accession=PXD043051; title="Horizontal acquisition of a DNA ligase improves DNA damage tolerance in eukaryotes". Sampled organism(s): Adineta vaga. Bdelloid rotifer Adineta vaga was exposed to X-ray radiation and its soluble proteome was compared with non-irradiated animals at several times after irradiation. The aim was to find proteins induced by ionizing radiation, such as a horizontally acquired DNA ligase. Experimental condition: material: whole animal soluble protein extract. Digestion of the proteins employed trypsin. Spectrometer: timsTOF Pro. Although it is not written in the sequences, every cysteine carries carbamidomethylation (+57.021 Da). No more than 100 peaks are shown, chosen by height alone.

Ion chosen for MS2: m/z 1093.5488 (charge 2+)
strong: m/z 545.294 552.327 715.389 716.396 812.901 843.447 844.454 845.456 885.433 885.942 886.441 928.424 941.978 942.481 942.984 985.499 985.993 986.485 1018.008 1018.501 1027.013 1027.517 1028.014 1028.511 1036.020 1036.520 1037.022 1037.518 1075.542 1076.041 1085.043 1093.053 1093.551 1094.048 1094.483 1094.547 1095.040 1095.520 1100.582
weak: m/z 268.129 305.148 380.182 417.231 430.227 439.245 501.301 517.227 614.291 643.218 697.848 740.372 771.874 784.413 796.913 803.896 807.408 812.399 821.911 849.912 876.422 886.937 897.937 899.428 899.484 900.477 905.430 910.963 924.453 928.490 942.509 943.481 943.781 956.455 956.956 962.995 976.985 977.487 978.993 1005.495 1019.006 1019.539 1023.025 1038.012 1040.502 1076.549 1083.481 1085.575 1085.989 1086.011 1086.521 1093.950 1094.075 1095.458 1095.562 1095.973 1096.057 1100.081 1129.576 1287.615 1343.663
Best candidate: ARPNLYQPSEMGPTVQLSTP
Assignment confidence: confident, 99%
Molecular formula: C95H152N26O31S; Calculated monoisotopic mass: 2185.0838 Da; Share of listed intensity explained: 71%; Cleavages seen: 11 of 19; Observed mass: 2185.083 Da; Stretches of unproven order: A1-N4, P8-M11, G12-T14
Ions assigned: y4 at 417.23; QLST internal at 430.23; b4 at 439.25; y5 at 545.29; b5 at 552.33; b6 at 715.39; b6 M+1 at 716.40; b14^2 at 771.87; b15-H2O^2 at 812.40; b15-NH3^2 at 812.90; b7 at 843.45; b7 M+1 at 844.45; b7 M+2 at 845.46; b16-H2O^2 at 876.42; b16^2 at 885.43; b16^2 M+1 at 885.94; b16^2 M+2 at 886.44; b16^2 M+3 at 886.94; y9 at 899.48; b17^2 at 941.98; b17^2 M+1 at 942.48; b17^2 M+2 at 942.98; b17^2 M+3 at 943.48; b18-NH3^2 at 976.99; b18-NH3^2 M+1 at 977.49; b18^2 at 985.50; b18^2 M+1 at 985.99; b19-H2O^2 at 1027.01; b19-H2O^2 M+1 at 1027.52; b19-H2O^2 M+2 at 1028.01; b19-H2O^2 M+3 at 1028.51; b19^2 at 1036.02; b19^2 M+1 at 1036.52; b19^2 M+2 at 1037.02; b19^2 M+3 at 1037.52; p-NH3^2 at 1085.04; p^2 at 1093.55; p^2 M+1 at 1094.05; p^2 M+2 at 1094.55; p^2 M+3 at 1095.04; b11 at 1287.62; y13 at 1343.66